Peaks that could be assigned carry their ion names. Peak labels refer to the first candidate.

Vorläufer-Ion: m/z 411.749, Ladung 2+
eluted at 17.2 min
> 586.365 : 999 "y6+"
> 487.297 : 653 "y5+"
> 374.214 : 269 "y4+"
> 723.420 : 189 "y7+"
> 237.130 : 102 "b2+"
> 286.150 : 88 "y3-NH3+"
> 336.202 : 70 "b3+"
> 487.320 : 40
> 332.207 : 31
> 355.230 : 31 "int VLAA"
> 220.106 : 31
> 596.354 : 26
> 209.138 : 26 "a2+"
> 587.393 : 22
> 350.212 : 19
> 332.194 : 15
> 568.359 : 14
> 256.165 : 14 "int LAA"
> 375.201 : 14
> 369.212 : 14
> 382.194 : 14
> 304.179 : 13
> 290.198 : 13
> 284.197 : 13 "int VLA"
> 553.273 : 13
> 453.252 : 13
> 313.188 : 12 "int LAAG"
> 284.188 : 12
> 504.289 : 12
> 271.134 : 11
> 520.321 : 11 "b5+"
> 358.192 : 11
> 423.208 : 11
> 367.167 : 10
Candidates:
1. VHVLAAGR, 0.99
Theoretical neutral mass: 821.4872 Da
Backbone bonds with an ion: 5 of 7
Measured neutral mass: 821.483 Da

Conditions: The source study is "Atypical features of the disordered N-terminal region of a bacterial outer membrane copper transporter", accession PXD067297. The biological material was derived from Caulobacter vibrioides NA1000. Recorded for this sample: strain: NA1000; medium: PYE. The protease used was trypsin. Instrument | timsTOF Pro.